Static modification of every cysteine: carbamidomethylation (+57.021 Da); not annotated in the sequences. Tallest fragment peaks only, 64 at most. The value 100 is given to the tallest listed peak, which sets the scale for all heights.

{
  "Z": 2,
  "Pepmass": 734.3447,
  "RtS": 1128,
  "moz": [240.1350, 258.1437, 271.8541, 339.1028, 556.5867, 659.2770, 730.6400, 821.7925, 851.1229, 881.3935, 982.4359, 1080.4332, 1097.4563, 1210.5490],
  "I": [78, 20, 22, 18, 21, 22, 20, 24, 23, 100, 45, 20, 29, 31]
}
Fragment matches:
y7 881.3935
y8 982.4359
y9 1097.4563
y10 1210.5490
b2 258.1437
y9-NH3 1080.4332
b2-H2O 240.1350
First choice: EKIDTPYNDNMK
Probability correct: 0.90
Modified residues: none | Molecular formula: C62H98N16O23S | Theoretical neutral mass: 1466.6711 Da | Cleavages seen: 4 of 11

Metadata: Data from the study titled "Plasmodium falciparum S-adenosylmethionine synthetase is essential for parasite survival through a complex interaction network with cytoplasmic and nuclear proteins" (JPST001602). Conditions of this sample: organism: Plasmodium falciparum; strain: NF54; extract: streptavidin pull-down of biotinylated proteins; method: nanoLC-MS/MS Orbitrap Exploris 480 DDA positive mode. The enzyme used for digestion was trypsin. The experiment used HCD for fragmentation.